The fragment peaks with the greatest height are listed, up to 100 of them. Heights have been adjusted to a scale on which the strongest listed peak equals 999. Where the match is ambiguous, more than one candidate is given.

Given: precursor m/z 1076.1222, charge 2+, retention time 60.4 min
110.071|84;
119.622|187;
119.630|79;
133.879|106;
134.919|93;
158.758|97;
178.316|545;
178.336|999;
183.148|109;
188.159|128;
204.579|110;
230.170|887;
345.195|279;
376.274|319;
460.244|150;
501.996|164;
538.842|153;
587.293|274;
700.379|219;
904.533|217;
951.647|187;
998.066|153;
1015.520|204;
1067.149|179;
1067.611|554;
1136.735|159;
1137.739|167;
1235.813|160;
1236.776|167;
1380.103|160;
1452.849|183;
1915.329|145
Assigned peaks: intact tag 230.170 | b1 345.195 | y1 376.274 | b3 587.293 | b4 700.379 | b7 1015.520 | p-NH3²⁺ 1067.611
Putative peptide: (+229.16)-DNQLSEVANK(+229.16)FAK(+229.16) - 99%
Mods: a TMT 6/10/11-plex tag on the N-terminus, a TMT 6/10/11-plex tag on K10 and a TMT 6/10/11-plex tag on K13; Elemental formula: C87[13C]12H162N21[15N]3O28; Calculated mass: 2150.2304 Da; Explained intensity: 36%; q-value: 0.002; Organism: Homo sapiens; Neutral mass: 2150.230 Da

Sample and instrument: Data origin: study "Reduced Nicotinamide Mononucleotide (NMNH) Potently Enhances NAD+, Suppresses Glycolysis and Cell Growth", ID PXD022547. The sample was obtained from Homo sapiens. The sample: material: cultured cells. Peptides were produced with trypsin as the protease. For these measurements the instrument was Orbitrap Fusion Lumos and fragmentation was done by HCD.